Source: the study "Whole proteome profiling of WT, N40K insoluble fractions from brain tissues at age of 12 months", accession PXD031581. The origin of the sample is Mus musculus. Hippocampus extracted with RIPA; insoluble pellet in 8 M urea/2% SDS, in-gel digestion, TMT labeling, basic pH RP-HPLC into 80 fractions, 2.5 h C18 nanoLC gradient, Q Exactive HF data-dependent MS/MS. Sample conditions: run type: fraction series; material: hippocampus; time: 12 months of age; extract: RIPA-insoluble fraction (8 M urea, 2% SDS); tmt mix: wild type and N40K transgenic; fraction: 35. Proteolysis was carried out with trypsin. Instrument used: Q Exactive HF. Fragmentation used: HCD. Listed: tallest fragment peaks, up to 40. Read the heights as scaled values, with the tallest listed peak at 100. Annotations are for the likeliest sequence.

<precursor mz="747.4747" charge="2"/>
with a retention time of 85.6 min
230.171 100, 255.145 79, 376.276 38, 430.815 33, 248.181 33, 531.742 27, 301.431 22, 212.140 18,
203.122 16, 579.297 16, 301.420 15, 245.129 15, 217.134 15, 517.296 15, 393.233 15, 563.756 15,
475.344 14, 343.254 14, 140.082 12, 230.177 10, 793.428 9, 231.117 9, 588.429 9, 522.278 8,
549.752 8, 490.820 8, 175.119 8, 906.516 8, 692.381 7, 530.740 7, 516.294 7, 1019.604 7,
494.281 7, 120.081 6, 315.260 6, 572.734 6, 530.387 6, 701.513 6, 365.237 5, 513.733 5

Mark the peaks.
376.276 y1 +K[TMT6plex]
475.344 y2 +V
588.429 y3 +L
701.513 y4 +I
393.233 b1 +[TMT6plex]-Y
522.278 b2 +Q[Deamidated]
579.297 b3 +G
692.381 b4 +L
793.428 b5 +T
906.516 b6 +I
1019.604 b7 +L
365.237 a1
494.281 a2
230.171 tag ion

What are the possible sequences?
[TMT6plex]-YQ[Deamidated]GLTILVK[TMT6plex] [secure, 99%]

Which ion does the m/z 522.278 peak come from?
Identity of m/z 522.278: b2 - the first 2 residues (YQ), charge 1+.

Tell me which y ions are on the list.
y1, y2, y3 and y4.